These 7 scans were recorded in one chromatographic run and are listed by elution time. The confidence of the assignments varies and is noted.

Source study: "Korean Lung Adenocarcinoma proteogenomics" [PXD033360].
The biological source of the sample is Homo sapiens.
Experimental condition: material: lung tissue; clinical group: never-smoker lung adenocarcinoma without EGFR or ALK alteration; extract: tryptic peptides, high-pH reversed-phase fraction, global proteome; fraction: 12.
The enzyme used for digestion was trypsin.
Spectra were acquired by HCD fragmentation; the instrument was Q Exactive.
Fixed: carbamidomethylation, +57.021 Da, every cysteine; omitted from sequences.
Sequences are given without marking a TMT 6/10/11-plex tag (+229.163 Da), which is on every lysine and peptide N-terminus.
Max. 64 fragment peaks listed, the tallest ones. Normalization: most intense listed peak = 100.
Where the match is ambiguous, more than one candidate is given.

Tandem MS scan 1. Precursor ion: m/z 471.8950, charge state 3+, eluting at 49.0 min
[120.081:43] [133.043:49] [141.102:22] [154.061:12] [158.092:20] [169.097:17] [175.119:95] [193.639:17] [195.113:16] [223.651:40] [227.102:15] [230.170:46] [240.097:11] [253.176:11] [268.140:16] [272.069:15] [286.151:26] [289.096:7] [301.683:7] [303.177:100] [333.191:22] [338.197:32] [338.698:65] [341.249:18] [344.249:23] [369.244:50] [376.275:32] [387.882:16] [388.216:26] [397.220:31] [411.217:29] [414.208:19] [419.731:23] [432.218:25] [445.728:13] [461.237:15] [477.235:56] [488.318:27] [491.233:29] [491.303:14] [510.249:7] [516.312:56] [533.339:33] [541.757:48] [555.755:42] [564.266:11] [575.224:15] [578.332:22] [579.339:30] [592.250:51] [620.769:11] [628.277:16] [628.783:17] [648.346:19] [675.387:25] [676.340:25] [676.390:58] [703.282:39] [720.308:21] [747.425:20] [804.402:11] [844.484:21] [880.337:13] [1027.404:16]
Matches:
- RFCQCEQR at M+1 99%
Theoretical neutral mass: 1411.6652 Da
Matched intensity: 47%
Bond coverage: 7 of 7
Precursor neutral mass: 1412.663 Da (M+1 peak)
Stretches of unproven order: none
Marked peaks:
[120.081:43](imm(F)) [133.043:49](imm(C(cam))) [141.102:22](?) [154.061:12](?) [158.092:20](y1-17) [169.097:17](?) [175.119:95](y1) [193.639:17](b1^2) [195.113:16](?) [223.651:40](?) [227.102:15](?) [230.170:46](whole tag) [240.097:11](?) [253.176:11](?) [268.140:16](?) [272.069:15](?) [286.151:26](y2-17) [289.096:7](CQ internal) [301.683:7](?) [303.177:100](y2) [333.191:22](?) [338.197:32](?) [338.698:65](?) [341.249:18](?) [344.249:23](?) [369.244:50](?) [376.275:32](?) [387.882:16](?) [388.216:26](?) [397.220:31](?) [411.217:29](b4^2) [414.208:19](y3-18) [419.731:23](?) [432.218:25](y3) [445.728:13](?) [461.237:15](?) [477.235:56](?) [488.318:27](?) [491.233:29](b5^2) [491.303:14](?) [510.249:7](?) [516.312:56](b2-17) [533.339:33](b2) [541.757:48](?) [555.755:42](b6^2) [564.266:11](?) [575.224:15](y4-17) [578.332:22](?) [579.339:30](?) [592.250:51](y4) [620.769:11](?) [628.277:16](?) [628.783:17](?) [648.346:19](?) [675.387:25](?) [676.340:25](b3-17) [676.390:58](?) [703.282:39](y5-17) [720.308:21](y5) [747.425:20](?) [804.402:11](b4-17) [844.484:21](?) [880.337:13](y6) [1027.404:16](y7)

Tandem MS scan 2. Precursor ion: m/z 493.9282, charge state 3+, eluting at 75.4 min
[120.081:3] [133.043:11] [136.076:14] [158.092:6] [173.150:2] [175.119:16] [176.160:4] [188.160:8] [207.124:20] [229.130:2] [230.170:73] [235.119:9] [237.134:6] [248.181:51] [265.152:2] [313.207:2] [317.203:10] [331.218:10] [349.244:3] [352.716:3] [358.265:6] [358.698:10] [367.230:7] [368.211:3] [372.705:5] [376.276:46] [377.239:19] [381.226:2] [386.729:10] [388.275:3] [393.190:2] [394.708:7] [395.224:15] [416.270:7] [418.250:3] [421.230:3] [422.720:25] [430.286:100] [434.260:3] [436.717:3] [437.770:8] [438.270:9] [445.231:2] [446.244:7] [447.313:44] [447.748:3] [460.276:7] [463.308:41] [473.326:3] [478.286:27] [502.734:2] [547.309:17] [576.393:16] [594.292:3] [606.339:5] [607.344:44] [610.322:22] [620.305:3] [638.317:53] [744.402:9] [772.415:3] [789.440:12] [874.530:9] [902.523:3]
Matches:
- FTCPHCAK at M+1 99%
Theoretical neutral mass: 1477.7576 Da
Matched intensity: 58%
Bond coverage: 7 of 7
Precursor neutral mass: 1478.763 Da (M+1 peak)
Stretches of unproven order: none
Marked peaks:
[120.081:3](imm(F)) [133.043:11](imm(C(cam))) [136.076:14](?) [158.092:6](?) [173.150:2](?) [175.119:16](?) [176.160:4](?) [188.160:8](?) [207.124:20](PH-28 internal) [229.130:2](?) [230.170:73](whole tag) [235.119:9](PH internal) [237.134:6](?) [248.181:51](?) [265.152:2](?) [313.207:2](?) [317.203:10](?) [331.218:10](?) [349.244:3](a1) [352.716:3](?) [358.265:6](y1-18) [358.698:10](?) [367.230:7](?) [368.211:3](?) [372.705:5](y4^2) [376.276:46](y1) [377.239:19](b1) [381.226:2](?) [386.729:10](?) [388.275:3](?) [393.190:2](?) [394.708:7](?) [395.224:15](?) [416.270:7](?) [418.250:3](?) [421.230:3](y5^2) [422.720:25](?) [430.286:100](y2-17) [434.260:3](?) [436.717:3](b5^2) [437.770:8](?) [438.270:9](?) [445.231:2](?) [446.244:7](?) [447.313:44](y2) [447.748:3](?) [460.276:7](b2-18) [463.308:41](?) [473.326:3](?) [478.286:27](b2) [502.734:2](?) [547.309:17](?) [576.393:16](?) [594.292:3](?) [606.339:5](?) [607.344:44](y3) [610.322:22](a3) [620.305:3](b3-18) [638.317:53](b3) [744.402:9](y4) [772.415:3](?) [789.440:12](?) [874.530:9](?) [902.523:3](?)

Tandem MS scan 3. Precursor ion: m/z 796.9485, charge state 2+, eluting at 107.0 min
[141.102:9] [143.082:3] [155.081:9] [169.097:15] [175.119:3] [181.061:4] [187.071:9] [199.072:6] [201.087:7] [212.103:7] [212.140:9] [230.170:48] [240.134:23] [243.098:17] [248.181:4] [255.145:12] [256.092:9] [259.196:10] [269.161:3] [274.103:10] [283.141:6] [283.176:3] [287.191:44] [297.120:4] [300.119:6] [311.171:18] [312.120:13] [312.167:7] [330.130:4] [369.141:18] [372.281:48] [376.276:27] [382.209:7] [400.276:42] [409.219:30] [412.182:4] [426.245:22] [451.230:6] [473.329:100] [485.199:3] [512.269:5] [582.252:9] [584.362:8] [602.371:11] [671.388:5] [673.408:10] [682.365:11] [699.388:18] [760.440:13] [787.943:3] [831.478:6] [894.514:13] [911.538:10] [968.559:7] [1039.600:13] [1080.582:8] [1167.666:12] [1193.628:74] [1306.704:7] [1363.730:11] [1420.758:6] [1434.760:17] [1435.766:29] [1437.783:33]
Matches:
- GLP[+15.9949]GEVLGAQPGPR 90%
Theoretical neutral mass: 1591.8885 Da
Mass error: -3.8 ppm
Matched intensity: 50%
Bond coverage: 9 of 13
Precursor neutral mass: 1591.882 Da
Stretches of unproven order: G4-E5, V6-L7, P11-P13
Marked peaks:
[141.102:9](?) [143.082:3](?) [155.081:9](PG internal) [169.097:15](?) [175.119:3](y1) [181.061:4](?) [187.071:9](GE internal) [199.072:6](?) [201.087:7](?) [212.103:7](?) [212.140:9](?) [230.170:48](whole tag) [240.134:23](?) [243.098:17](?) [248.181:4](?) [255.145:12](y2-17) [256.092:9](?) [259.196:10](a1) [269.161:3](?) [274.103:10](?) [283.141:6](QPG internal) [283.176:3](?) [287.191:44](b1) [297.120:4](?) [300.119:6](P[+15.9949]GE internal) [311.171:18](?) [312.120:13](?) [312.167:7](y3-17) [330.130:4](?) [369.141:18](?) [372.281:48](a2) [376.276:27](?) [382.209:7](?) [400.276:42](b2) [409.219:30](y4-17) [412.182:4](?) [426.245:22](y4) [451.230:6](?) [473.329:100](?) [485.199:3](?) [512.269:5](P[+15.9949]GEVL internal) [582.252:9](?) [584.362:8](?) [602.371:11](?) [671.388:5](a5) [673.408:10](?) [682.365:11](y7) [699.388:18](b5) [760.440:13](?) [787.943:3](parent-18^2) [831.478:6](?) [894.514:13](y9) [911.538:10](b7) [968.559:7](b8) [1039.600:13](b9) [1080.582:8](y11) [1167.666:12](b10) [1193.628:74](y12) [1306.704:7](y13) [1363.730:11](?) [1420.758:6](?) [1434.760:17](?) [1435.766:29](?) [1437.783:33](?)

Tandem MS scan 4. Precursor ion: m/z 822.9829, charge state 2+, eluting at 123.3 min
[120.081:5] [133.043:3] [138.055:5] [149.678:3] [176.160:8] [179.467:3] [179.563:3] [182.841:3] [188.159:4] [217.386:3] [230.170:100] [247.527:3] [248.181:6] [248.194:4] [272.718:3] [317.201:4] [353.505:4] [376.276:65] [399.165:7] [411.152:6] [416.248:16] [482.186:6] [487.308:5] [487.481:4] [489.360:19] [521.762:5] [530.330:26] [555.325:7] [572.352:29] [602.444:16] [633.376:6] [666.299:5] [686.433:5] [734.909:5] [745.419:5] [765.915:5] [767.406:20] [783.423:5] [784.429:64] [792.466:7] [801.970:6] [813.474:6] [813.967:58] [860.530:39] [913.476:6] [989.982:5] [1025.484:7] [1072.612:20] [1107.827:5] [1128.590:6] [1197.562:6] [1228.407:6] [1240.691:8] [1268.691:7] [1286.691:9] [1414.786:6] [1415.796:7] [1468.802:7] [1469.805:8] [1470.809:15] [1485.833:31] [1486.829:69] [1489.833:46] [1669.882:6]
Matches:
- WRPDEEILK at M+1 99%
Theoretical neutral mass: 1642.9448 Da
Matched intensity: 55%
Bond coverage: 7 of 8
Precursor neutral mass: 1643.951 Da (M+1 peak)
Stretches of unproven order: P3-D4
Marked peaks:
[120.081:5](?) [133.043:3](?) [138.055:5](?) [149.678:3](?) [176.160:8](?) [179.467:3](?) [179.563:3](?) [182.841:3](?) [188.159:4](?) [217.386:3](?) [230.170:100](whole tag) [247.527:3](?) [248.181:6](?) [248.194:4](?) [272.718:3](?) [317.201:4](?) [353.505:4](?) [376.276:65](y1) [399.165:7](?) [411.152:6](?) [416.248:16](b1) [482.186:6](?) [487.308:5](?) [487.481:4](?) [489.360:19](y2) [521.762:5](b6^2) [530.330:26](?) [555.325:7](b2-17) [572.352:29](b2) [602.444:16](y3) [633.376:6](?) [666.299:5](?) [686.433:5](?) [734.909:5](?) [745.419:5](?) [765.915:5](?) [767.406:20](b4-17) [783.423:5](?) [784.429:64](b4) [792.466:7](?) [801.970:6](?) [813.474:6](parent-18^2) [813.967:58](parent-17^2) [860.530:39](y5) [913.476:6](b5) [989.982:5](?) [1025.484:7](b6-17) [1072.612:20](y7) [1107.827:5](?) [1128.590:6](?) [1197.562:6](?) [1228.407:6](?) [1240.691:8](a8) [1268.691:7](b8) [1286.691:9](?) [1414.786:6](?) [1415.796:7](?) [1468.802:7](?) [1469.805:8](?) [1470.809:15](?) [1485.833:31](?) [1486.829:69](?) [1489.833:46](?) [1669.882:6](?)

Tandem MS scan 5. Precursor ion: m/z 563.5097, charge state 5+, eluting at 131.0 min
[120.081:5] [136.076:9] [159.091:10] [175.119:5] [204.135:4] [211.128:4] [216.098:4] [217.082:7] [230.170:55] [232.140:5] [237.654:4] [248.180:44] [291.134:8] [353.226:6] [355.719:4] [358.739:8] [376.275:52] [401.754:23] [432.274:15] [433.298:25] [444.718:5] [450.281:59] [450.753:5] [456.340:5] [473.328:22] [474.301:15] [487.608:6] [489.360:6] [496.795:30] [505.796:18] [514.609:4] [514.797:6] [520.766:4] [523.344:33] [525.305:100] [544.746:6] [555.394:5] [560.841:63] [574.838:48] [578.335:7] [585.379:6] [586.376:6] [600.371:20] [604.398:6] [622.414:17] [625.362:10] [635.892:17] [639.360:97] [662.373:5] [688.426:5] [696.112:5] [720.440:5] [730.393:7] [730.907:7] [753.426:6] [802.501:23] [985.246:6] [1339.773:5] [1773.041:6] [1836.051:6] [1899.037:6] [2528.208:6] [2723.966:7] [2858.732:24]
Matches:
- EKFEGVELNTDEPPM[+15.9949]VFK at M+1 80%
- EKFEGVELNTDEPP[+15.9949]MVFK at M+1 5%
- EKFEGVELNTDEP[+15.9949]PMVFK at M+1 5%
The doubt is over which residue is modified.
Precursor neutral mass: 2812.512 Da (M+1 peak)
Marked peaks (best match):
[120.081:5](imm(F)) [136.076:9](?) [159.091:10](?) [175.119:5](?) [204.135:4](?) [211.128:4](?) [216.098:4](?) [217.082:7](?) [230.170:55](whole tag) [232.140:5](?) [237.654:4](?) [248.180:44](?) [291.134:8](?) [353.226:6](?) [355.719:4](?) [358.739:8](b2^2) [376.275:52](y1) [401.754:23](?) [432.274:15](b3^2) [433.298:25](?) [444.718:5](?) [450.281:59](?) [450.753:5](?) [456.340:5](?) [473.328:22](?) [474.301:15](?) [487.608:6](?) [489.360:6](?) [496.795:30](b4^2) [505.796:18](?) [514.609:4](?) [514.797:6](?) [520.766:4](?) [523.344:33](y2) [525.305:100](b5^2) [544.746:6](?) [555.394:5](?) [560.841:63](?) [574.838:48](b6^2) [578.335:7](?) [585.379:6](?) [586.376:6](?) [600.371:20](?) [604.398:6](y3-18) [622.414:17](y3) [625.362:10](?) [635.892:17](?) [639.360:97](b7^2) [662.373:5](?) [688.426:5](?) [696.112:5](?) [720.440:5](?) [730.393:7](?) [730.907:7](?) [753.426:6](?) [802.501:23](y5-64) [985.246:6](?) [1339.773:5](?) [1773.041:6](?) [1836.051:6](?) [1899.037:6](?) [2528.208:6](?) [2723.966:7](?) [2858.732:24](?)

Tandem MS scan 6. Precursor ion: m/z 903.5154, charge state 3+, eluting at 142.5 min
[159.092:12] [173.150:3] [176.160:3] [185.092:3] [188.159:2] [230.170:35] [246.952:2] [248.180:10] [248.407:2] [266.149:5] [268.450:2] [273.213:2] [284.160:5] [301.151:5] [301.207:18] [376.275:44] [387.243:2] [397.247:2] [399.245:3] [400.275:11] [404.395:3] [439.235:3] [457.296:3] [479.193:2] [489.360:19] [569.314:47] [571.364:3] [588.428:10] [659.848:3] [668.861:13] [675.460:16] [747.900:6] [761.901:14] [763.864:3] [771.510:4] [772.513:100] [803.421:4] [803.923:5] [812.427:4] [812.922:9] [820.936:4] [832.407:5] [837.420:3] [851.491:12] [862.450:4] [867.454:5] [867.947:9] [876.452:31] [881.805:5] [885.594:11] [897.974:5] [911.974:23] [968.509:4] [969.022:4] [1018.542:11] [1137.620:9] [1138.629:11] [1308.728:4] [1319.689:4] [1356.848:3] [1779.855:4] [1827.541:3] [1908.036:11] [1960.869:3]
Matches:
- AVGPSRAPGDQAWTQALPSVIK at M+1 99%
Theoretical neutral mass: 2706.5223 Da
Matched intensity: 81%
Bond coverage: 15 of 21
Precursor neutral mass: 2707.524 Da (M+1 peak)
Stretches of unproven order: P4-R6, A7-D10, Q11-A12
Marked peaks:
[159.092:12](imm(W)) [173.150:3](?) [176.160:3](?) [185.092:3](PS internal) [188.159:2](?) [230.170:35](whole tag) [246.952:2](?) [248.180:10](?) [248.407:2](?) [266.149:5](PSV-18 internal) [268.450:2](?) [273.213:2](a1) [284.160:5](PSV internal) [301.151:5](TQA internal) [301.207:18](b1) [376.275:44](y1) [387.243:2](?) [397.247:2](LPSV internal) [399.245:3](b6^2) [400.275:11](b2) [404.395:3](?) [439.235:3](?) [457.296:3](b3) [479.193:2](?) [489.360:19](y2) [569.314:47](b10^2) [571.364:3](?) [588.428:10](y3) [659.848:3](?) [668.861:13](b12^2) [675.460:16](y4) [747.900:6](?) [761.901:14](b13^2) [763.864:3](?) [771.510:4](?) [772.513:100](y5) [803.421:4](b14-18^2) [803.923:5](b14-18^2 13C) [812.427:4](b14^2) [812.922:9](b14^2 13C) [820.936:4](?) [832.407:5](?) [837.420:3](?) [851.491:12](b7-17) [862.450:4](?) [867.454:5](b15-18^2) [867.947:9](b15-17^2) [876.452:31](b15^2) [881.805:5](?) [885.594:11](y6) [897.974:5](?) [911.974:23](b16^2) [968.509:4](b17^2) [969.022:4](?) [1018.542:11](?) [1137.620:9](b10) [1138.629:11](b10 13C) [1308.728:4](?) [1319.689:4](b12-17) [1356.848:3](?) [1779.855:4](?) [1827.541:3](?) [1908.036:11](?) [1960.869:3](?)

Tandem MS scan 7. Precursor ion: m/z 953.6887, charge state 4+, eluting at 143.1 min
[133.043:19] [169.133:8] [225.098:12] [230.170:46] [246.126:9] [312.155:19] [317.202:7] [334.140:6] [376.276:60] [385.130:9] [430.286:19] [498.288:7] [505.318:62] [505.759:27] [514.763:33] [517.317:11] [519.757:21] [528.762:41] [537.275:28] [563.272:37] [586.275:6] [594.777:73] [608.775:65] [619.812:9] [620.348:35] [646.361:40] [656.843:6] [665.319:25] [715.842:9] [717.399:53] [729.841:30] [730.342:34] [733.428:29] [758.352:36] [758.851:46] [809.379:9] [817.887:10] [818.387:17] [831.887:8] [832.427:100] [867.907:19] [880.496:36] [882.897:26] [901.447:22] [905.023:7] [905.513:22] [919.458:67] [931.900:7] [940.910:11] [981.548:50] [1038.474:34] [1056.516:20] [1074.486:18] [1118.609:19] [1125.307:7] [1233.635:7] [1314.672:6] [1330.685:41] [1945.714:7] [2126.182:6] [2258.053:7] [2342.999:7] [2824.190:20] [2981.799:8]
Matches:
- SLSEADSHCLEGFAPVDGCGCPDHTFLDEK at M+3 99%
Theoretical neutral mass: 3807.7221 Da
Matched intensity: 73%
Bond coverage: 24 of 29
Precursor neutral mass: 3810.726 Da (M+3 peak)
Stretches of unproven order: P15-D17, G18-C21
Marked peaks:
[133.043:19](imm(C(cam))) [169.133:8](?) [225.098:12](SH internal) [230.170:46](whole tag) [246.126:9](?) [312.155:19](PVD internal) [317.202:7](b1) [334.140:6](EGF internal) [376.276:60](y1) [385.130:9](SHC internal) [430.286:19](b2) [498.288:7](?) [505.318:62](y2) [505.759:27](?) [514.763:33](?) [517.317:11](b3) [519.757:21](b8-18^2) [528.762:41](b8^2) [537.275:28](?) [563.272:37](?) [586.275:6](?) [594.777:73](?) [608.775:65](b9^2) [619.812:9](?) [620.348:35](y3) [646.361:40](b4) [656.843:6](y9-18^2) [665.319:25](b10^2) [715.842:9](?) [717.399:53](b5) [729.841:30](b11^2) [730.342:34](b11^2 13C) [733.428:29](y4) [758.352:36](b12^2) [758.851:46](b12^2 13C) [809.379:9](?) [817.887:10](?) [818.387:17](?) [831.887:8](b13^2) [832.427:100](b6) [867.907:19](?) [880.496:36](y5) [882.897:26](y13^2) [901.447:22](b7-18) [905.023:7](?) [905.513:22](?) [919.458:67](b7) [931.900:7](y14-17^2) [940.910:11](?) [981.548:50](y6) [1038.474:34](y16^2) [1056.516:20](b8) [1074.486:18](?) [1118.609:19](y7) [1125.307:7](?) [1233.635:7](y8) [1314.672:6](?) [1330.685:41](y9) [1945.714:7](?) [2126.182:6](?) [2258.053:7](?) [2342.999:7](?) [2824.190:20](?) [2981.799:8](?)